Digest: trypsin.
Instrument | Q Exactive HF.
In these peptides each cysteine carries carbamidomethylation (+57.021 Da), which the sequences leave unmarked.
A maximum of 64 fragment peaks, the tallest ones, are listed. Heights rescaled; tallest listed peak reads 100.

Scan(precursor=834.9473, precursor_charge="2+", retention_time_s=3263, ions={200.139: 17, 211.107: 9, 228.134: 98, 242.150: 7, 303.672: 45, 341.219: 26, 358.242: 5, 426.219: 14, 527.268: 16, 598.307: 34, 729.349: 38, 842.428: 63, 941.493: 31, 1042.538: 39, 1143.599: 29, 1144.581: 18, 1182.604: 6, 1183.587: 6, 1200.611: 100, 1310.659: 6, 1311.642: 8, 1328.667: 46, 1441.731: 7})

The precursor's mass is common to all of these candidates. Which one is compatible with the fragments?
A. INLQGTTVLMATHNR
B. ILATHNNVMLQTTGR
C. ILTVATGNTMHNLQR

A fits best.

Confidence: high, 99%
Assignments:
426.22 → y3
527.27 → y4
598.31 → y5
729.35 → y6
842.43 → y7
941.49 → y8
1042.54 → y9
1143.60 → y10
1200.61 → y11
1328.67 → y12
1441.73 → y13
228.13 → b2
341.22 → b3
1182.60 → y11-H2O
1183.59 → y11-NH3
1310.66 → y12-H2O
1311.64 → y12-NH3
211.11 → b2-NH3
200.14 → a2
242.15 → LQ internal